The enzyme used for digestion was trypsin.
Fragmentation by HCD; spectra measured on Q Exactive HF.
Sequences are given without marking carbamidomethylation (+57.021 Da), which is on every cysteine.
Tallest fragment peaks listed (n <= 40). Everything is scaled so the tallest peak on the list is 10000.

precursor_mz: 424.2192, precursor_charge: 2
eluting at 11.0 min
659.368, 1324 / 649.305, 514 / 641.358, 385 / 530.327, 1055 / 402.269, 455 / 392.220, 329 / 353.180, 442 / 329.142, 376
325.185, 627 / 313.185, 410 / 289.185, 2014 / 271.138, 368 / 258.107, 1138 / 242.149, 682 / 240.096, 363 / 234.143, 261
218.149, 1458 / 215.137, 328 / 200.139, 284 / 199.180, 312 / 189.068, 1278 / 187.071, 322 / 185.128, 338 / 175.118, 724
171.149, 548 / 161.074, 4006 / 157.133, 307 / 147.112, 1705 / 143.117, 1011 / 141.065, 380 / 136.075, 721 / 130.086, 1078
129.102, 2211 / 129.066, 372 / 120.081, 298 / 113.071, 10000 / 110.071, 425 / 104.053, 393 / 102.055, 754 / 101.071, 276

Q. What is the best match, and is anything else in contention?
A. GMEGAIAAK, near certain, 99%

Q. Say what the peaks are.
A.
y1	147.112
y2	218.149
y3	289.185
y4	402.269
y6	530.327
y7	659.368
b2	189.068
y1-H2O	129.102
y1-NH3	130.086
y2-H2O	200.139
y7-H2O	641.358
a2	161.074
internal EGA-H2O	240.096
internal GAI	242.149
internal EGA	258.107
internal GAIA	313.185
Imm-E	102.055
Imm-M	104.053

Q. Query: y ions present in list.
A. y1, y2, y3, y4, y6 and y7.

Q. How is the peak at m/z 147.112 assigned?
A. It is y1 at m/z 147.112: the last residue (K), charge 1+.

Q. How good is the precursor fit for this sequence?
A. The calculated m/z equals 424.2207; accordingly, the error equals -3.6 ppm.

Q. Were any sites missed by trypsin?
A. Zero missed sites.